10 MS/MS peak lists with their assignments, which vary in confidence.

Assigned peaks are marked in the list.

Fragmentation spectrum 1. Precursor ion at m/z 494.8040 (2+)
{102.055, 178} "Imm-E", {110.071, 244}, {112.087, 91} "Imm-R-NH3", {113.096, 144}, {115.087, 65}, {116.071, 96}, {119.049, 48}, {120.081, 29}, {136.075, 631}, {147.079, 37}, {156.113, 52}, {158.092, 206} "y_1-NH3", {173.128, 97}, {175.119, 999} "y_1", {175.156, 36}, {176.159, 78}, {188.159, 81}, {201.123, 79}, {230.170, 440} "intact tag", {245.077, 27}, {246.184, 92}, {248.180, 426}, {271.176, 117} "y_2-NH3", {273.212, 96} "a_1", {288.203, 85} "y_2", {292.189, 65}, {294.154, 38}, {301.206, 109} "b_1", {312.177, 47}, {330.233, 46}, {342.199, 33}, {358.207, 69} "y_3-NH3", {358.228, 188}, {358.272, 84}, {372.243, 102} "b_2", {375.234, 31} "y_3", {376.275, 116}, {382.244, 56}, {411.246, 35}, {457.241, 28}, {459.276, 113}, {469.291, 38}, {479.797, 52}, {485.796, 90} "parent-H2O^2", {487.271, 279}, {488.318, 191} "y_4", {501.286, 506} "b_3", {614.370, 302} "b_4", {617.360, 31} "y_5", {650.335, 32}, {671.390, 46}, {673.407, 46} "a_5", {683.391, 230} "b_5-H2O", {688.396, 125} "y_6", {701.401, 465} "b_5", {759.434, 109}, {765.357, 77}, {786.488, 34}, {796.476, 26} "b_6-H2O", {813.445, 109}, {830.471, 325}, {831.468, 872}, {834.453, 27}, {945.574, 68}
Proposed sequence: (+229.16)-AAELSIR
Assignment confidence: 0.50
Next best: another sequence or form 0.50

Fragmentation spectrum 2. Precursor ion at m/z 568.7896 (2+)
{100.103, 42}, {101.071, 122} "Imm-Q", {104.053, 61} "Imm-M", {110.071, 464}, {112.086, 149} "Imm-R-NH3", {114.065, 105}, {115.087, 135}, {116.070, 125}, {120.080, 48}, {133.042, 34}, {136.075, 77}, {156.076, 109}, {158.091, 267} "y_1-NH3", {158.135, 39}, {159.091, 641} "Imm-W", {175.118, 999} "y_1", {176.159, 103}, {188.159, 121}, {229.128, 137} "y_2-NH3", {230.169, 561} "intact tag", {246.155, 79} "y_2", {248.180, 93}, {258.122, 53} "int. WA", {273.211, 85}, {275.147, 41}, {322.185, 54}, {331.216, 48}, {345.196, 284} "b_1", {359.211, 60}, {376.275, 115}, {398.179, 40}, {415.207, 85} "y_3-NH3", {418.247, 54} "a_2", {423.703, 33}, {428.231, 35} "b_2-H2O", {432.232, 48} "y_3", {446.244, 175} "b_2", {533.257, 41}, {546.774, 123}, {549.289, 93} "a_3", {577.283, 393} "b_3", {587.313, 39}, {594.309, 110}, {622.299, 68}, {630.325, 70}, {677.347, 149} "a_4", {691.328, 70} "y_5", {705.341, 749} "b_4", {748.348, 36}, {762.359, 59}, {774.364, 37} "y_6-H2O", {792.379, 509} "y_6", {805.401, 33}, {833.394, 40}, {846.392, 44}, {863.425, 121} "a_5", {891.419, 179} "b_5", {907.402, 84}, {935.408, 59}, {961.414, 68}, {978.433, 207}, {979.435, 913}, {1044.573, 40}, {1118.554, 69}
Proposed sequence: (+229.16)-DTMQWAR
Assignment confidence: 0.85
Next best: another sequence or form 0.15

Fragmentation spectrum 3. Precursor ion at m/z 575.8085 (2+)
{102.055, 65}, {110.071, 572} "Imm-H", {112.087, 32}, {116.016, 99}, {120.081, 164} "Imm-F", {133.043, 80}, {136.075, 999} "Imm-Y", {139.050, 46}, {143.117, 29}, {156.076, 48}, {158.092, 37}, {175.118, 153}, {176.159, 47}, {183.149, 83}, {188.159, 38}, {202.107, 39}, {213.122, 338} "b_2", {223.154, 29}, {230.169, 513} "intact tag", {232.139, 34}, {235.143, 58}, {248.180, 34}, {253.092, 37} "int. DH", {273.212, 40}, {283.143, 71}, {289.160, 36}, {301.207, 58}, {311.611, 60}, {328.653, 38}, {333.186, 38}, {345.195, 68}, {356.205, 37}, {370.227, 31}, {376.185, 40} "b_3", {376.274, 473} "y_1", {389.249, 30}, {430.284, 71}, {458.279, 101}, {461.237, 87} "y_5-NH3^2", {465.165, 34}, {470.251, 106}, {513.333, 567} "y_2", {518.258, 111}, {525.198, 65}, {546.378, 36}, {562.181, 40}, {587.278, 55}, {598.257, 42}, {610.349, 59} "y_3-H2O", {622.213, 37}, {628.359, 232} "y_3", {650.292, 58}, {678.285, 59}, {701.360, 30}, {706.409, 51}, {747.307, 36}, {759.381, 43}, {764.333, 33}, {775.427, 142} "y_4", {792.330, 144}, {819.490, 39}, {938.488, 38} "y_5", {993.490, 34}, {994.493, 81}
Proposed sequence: (+42.01)-AVYFDHK(+229.16)
Assignment confidence: 0.70
Next best: another sequence or form 0.30

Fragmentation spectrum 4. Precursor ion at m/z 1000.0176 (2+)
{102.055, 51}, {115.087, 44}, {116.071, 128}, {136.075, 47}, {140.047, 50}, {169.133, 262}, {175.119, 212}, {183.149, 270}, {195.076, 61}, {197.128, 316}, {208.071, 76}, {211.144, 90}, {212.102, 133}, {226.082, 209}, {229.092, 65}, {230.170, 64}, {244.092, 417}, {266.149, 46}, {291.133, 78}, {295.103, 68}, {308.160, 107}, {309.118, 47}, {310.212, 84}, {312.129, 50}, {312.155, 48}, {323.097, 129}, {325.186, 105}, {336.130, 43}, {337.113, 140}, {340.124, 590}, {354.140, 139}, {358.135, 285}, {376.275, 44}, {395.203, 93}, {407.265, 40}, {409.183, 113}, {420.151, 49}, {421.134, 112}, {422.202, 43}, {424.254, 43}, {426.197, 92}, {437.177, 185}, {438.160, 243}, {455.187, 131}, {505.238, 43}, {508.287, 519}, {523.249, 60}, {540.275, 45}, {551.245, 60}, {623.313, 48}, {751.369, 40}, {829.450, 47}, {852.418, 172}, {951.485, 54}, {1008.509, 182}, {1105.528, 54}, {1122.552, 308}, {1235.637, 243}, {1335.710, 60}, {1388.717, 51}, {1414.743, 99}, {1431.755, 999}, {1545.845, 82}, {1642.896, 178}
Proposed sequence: unidentified

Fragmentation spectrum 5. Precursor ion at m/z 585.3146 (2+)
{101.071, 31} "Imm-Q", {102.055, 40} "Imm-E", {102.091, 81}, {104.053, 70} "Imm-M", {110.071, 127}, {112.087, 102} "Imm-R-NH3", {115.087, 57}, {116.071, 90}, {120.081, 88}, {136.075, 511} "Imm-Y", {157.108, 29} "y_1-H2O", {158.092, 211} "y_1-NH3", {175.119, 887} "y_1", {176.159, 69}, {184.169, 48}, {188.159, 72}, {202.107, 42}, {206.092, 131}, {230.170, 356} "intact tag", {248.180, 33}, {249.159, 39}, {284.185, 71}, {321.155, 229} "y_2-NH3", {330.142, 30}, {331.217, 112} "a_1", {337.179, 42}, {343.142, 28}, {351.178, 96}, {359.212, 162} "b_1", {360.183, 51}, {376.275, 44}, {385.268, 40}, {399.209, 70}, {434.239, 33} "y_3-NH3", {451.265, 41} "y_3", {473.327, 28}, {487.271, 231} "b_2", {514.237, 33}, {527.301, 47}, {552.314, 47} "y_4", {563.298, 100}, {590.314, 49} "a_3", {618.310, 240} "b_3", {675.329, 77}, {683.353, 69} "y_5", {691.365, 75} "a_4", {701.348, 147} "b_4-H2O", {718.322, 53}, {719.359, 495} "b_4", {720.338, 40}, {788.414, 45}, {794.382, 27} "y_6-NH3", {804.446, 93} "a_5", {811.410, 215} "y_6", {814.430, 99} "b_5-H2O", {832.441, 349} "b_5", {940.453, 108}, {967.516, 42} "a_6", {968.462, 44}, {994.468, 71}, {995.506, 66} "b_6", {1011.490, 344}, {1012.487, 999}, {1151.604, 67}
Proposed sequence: (+229.16)-EQMTLYR
Assignment confidence: 0.95

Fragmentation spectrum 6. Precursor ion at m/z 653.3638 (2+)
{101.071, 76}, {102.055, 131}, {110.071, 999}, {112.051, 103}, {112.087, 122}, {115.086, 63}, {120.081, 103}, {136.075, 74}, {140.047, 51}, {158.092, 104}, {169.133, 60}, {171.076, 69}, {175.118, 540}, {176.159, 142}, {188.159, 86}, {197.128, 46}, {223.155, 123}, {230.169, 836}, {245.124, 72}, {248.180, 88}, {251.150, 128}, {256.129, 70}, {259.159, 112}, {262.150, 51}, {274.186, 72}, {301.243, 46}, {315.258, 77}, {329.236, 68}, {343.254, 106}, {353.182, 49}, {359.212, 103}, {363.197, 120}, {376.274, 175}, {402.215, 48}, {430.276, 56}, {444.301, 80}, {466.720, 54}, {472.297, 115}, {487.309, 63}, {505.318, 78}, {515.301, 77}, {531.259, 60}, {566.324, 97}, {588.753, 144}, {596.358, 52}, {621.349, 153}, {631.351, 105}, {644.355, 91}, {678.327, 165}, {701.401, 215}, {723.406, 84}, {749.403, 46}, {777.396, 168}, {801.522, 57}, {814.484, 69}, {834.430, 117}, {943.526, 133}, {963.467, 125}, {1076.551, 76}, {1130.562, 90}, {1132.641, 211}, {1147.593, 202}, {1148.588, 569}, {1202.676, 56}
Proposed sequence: no reliable match

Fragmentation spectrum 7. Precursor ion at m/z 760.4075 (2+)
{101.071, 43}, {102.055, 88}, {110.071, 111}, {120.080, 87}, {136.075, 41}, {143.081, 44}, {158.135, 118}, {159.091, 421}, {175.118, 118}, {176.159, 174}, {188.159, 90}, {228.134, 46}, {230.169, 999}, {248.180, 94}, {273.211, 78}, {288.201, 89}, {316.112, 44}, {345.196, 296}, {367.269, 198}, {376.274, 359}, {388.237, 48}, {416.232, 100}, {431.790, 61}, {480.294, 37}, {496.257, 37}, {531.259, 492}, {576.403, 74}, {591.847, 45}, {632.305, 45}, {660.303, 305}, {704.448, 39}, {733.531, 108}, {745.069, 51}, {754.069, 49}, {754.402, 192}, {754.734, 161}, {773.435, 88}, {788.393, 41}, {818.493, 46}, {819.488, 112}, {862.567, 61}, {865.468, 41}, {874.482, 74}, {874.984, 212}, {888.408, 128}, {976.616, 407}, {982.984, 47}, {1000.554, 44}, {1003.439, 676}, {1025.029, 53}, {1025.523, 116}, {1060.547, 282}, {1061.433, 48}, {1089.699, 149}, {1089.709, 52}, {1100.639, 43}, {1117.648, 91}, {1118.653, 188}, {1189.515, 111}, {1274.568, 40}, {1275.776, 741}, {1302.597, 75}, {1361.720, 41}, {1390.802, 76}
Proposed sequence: unassigned

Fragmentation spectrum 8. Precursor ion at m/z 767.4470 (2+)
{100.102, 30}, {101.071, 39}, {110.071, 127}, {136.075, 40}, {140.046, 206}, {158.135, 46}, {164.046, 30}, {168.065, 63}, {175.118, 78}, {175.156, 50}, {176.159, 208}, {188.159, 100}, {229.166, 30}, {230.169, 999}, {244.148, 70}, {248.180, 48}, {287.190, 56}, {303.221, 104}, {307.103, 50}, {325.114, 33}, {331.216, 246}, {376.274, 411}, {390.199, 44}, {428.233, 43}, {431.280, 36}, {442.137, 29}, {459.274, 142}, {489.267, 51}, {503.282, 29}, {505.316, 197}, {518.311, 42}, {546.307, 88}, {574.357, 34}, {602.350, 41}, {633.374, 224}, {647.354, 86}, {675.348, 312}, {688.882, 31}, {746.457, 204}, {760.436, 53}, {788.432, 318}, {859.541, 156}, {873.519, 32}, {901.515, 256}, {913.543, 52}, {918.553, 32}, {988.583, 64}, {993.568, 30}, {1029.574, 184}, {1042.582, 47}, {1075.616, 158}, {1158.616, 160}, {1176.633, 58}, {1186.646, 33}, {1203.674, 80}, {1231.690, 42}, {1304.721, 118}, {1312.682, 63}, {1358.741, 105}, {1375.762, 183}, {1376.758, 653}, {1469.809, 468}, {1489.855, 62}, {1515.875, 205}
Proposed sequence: no reliable match

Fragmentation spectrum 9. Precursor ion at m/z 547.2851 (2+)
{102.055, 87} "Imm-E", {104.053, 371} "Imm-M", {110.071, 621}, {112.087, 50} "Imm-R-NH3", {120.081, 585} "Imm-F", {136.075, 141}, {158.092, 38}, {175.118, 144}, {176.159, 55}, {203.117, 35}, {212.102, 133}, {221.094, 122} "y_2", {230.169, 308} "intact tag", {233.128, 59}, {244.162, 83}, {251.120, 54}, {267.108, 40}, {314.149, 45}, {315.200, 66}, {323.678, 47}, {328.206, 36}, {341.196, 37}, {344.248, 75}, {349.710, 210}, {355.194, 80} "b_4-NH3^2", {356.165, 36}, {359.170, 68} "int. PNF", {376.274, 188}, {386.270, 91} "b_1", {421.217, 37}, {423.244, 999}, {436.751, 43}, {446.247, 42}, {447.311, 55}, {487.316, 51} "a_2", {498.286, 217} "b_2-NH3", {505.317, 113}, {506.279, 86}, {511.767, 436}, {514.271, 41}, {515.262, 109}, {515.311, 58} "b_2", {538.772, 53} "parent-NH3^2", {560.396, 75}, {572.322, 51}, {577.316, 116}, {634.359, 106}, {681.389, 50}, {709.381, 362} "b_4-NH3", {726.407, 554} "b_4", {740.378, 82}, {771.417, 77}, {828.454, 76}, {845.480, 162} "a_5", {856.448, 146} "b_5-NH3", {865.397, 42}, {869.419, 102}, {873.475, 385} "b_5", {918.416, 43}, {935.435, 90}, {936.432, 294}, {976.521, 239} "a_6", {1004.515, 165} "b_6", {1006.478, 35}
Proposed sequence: (+229.16)-REPNFMA
Assignment confidence: 0.70
Next best: another sequence or form 0.30

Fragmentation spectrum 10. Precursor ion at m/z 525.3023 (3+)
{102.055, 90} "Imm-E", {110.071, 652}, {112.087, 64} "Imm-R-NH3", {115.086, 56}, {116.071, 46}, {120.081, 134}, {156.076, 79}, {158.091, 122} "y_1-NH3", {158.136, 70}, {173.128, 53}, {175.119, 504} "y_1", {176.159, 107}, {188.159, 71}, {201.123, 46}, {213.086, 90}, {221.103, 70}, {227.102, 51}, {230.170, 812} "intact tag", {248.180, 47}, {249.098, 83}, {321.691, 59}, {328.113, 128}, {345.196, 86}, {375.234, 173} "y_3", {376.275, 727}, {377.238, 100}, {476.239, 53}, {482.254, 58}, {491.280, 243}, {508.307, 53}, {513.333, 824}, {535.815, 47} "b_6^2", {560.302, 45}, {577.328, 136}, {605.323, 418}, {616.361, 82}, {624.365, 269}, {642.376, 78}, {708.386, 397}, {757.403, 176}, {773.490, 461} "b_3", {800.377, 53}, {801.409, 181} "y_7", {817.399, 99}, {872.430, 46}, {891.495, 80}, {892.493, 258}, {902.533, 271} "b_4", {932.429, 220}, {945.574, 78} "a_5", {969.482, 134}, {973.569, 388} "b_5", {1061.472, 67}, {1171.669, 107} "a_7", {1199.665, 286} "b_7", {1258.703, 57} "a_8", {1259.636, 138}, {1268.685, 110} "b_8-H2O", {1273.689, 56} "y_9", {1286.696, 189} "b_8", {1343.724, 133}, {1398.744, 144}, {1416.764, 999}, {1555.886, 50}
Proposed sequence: (+229.16)-AK(+229.16)DEAPESLR
Assignment confidence: 0.90

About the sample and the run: Organism: Nematostella vectensis. Proteolysis: trypsin. Instrument of acquisition: Q Exactive.